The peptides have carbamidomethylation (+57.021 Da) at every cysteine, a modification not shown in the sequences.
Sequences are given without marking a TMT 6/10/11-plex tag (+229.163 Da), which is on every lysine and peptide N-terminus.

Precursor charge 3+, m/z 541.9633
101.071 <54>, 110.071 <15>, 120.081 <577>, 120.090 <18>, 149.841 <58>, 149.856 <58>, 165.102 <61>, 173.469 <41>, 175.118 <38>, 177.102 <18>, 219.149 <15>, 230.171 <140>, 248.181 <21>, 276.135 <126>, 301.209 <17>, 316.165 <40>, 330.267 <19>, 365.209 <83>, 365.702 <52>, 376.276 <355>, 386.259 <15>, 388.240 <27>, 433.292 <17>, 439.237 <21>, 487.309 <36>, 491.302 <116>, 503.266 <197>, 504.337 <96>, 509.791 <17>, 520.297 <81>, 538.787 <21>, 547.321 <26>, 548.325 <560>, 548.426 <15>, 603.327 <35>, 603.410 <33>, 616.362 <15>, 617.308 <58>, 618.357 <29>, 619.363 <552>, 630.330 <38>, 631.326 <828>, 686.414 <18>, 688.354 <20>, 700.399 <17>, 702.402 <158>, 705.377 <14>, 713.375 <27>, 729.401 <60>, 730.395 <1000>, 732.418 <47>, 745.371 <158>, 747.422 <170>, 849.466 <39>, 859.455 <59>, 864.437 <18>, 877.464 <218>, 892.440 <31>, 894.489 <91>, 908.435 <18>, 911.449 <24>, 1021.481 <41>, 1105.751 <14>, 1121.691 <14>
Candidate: ASDQVFQAGDK
ID confidence: near certain, 99%
Calculated monoisotopic mass: 1622.8670 Da
Explained intensity: 80%
Bond coverage: 10 of 10
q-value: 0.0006
Precursor neutral mass: 1622.868 Da
Specificity: one end was not made by the enzyme
Matched peaks: 101.071 Imm-Q, 120.081 Imm-F, 230.171 cleaved tag, 276.135 int. FQ, 301.209 b1+, 365.209 y5-H2O++, 365.702 y5-NH3++, 376.276 y1+, 388.240 b2+, 439.237 y6-NH3++, 491.302 y2+, 503.266 b3+, 548.325 y3+, 603.327 a4+, 619.363 y4+, 631.326 b4+, 702.402 a5+, 713.375 b5-NH3+, 730.395 b5+, 747.422 y5+, 849.466 a6+, 859.455 b6-H2O+, 877.464 b6+, 894.489 y6+

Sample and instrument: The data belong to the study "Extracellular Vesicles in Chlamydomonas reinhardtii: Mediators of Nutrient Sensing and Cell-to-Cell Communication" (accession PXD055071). Sample source (organism): Chlamydomonas reinhardtii. The proteins were cleaved with trypsin. Precursors were fragmented using HCD; instrument: Orbitrap Fusion.